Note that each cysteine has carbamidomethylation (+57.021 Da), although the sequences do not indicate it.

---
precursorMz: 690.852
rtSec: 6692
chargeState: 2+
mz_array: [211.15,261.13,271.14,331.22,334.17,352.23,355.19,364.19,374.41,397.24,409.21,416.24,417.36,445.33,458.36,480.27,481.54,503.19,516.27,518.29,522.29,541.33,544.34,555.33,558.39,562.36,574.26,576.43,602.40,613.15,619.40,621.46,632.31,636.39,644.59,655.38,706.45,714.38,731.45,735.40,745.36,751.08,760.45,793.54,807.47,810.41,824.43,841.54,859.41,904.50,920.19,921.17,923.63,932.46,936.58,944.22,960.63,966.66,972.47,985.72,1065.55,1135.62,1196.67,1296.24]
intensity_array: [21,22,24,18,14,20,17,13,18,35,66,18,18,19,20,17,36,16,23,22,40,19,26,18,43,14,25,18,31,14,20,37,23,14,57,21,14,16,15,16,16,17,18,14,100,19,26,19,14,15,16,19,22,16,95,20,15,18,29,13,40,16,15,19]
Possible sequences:
- IAMEEGEVLYAR (99%)
Mods: none | Chemical formula: C60H97N15O20S | Calculated mass: 1379.6755 Da | Matched intensity: 33% | Bond coverage: 8 of 11 | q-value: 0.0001 | Neutral mass: 1379.689 Da
Interpreted peaks:
- y3+, 409.21
- b4+, 445.33
- y4+, 522.29
- b5+, 574.26
- y5+, 621.46
- b7+, 760.45
- y7+, 807.47
- b8+, 859.41
- y8+, 936.58
- b9+, 972.47
- y9+, 1065.55
- b10+, 1135.62
- y10+, 1196.67

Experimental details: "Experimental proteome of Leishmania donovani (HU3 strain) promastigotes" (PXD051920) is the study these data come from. The sample was obtained from Leishmania donovani. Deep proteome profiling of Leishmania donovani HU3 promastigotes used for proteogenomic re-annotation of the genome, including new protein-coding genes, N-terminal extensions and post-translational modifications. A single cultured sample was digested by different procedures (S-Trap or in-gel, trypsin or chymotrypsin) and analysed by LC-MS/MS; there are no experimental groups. Experimental condition: strain: HU3; material: promastigote cells; time: mid-logarithmic growth phase; medium: RPMI with 10% fetal bovine serum and hemin. The protein sample was treated with trypsin for digestion. The mass spectrometer was LTQ Orbitrap Velos. Low-resolution MS/MS; allow 0.5 m/z on fragment masses.